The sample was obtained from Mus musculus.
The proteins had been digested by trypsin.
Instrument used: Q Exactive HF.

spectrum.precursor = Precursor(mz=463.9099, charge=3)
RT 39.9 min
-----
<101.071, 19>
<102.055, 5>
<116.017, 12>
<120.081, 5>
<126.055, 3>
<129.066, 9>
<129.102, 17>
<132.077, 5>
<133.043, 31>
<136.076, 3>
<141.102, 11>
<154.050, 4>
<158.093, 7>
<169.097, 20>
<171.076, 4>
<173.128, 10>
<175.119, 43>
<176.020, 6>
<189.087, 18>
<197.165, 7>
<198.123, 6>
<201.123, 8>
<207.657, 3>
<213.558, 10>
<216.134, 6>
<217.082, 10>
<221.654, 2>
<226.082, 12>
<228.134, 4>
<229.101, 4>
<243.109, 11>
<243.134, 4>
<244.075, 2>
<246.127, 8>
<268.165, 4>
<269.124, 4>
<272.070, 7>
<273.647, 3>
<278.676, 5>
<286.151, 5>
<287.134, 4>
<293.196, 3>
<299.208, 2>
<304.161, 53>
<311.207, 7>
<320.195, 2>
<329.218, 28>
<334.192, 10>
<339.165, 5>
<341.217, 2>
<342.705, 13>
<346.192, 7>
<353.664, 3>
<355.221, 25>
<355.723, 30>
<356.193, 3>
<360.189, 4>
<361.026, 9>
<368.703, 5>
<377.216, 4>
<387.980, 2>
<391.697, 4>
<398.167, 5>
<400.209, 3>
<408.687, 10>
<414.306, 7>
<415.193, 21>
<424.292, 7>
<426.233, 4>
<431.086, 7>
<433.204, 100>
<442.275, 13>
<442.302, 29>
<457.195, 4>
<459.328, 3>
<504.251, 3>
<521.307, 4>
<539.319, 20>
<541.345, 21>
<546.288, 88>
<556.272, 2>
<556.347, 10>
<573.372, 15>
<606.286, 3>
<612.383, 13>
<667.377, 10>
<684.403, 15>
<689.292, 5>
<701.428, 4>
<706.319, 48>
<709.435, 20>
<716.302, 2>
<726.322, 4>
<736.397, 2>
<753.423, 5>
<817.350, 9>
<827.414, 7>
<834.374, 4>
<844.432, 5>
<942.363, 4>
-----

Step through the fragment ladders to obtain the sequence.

The precursor m/z of 463.9099 at charge 3+ translates to a neutral mass of 1388.708 Da.

y series, C-terminal residue first, counted from water plus a proton (19.018):
y1 175.119: +156.101 = R
y2 304.161: +129.042 = E
y3 433.204: +129.043 = E
y4 546.288: +113.084 = L/I
y5 706.319: +160.031 = C(+57.02)
y6 834.374: +128.055 = Q
Step from the last y ion to MH+: 555.34 = residues left unassigned

In the b series, reading runs from the N-terminus and begins at a proton (1.007):
b2 216.134: +215.127 = a mass that would fit K + S
b3 329.218: +113.084 = L/I
b4 442.302: +113.084 = L/I
b5 556.347: +114.045 = N
b6 684.403: +128.056 = Q
b7 844.432: +160.029 = C(+57.02)

Reading, N- to C-terminus: {215.127}LLNQC(cam)LEER (unresolved stretches are given as masses). I and L are not distinguished.

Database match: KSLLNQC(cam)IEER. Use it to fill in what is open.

215.127: KS, 215.127 by calculation
Calculated mass 1388.708 Da; observed 1388.708 Da.

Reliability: 0.99
Fragment assignments: 101.071 imm(Q); 102.055 imm(E); 133.043 imm(C(cam)); 158.093 y1-17; 173.128 int SL-28; 175.119 y1; 198.123 b2-18; 201.123 int SL; 216.134 b2; 221.654 b4^2+; 228.134 int LN; 243.109 int NQ; 243.134 int IE; 273.647 y4^2+; 278.676 b5^2+; 286.151 y2-18; 287.134 y2-17; 304.161 y2; 311.207 b3-18; 329.218 b3; 334.192 b6-17^2+; 341.217 int LLN; 342.705 b6^2+; 353.664 y5^2+; 356.193 int LNQ; 408.687 y6-18^2+; 414.306 a4; 415.193 y3-18; 424.292 b4-18; 433.204 y3; 442.302 b4; 539.319 b5-17; 546.288 y4; 556.347 b5; 667.377 b6-17; 684.403 b6; 689.292 y5-17; 706.319 y5; 817.350 y6-17; 827.414 b7-17; 834.374 y6; 844.432 b7
Probable co-eluting peptide: SEPAVGPLR, 2+, precursor 463.26. Ions: 217.082 b2; 442.275 y4; 541.345 y5; 612.383 y6; 709.435 y7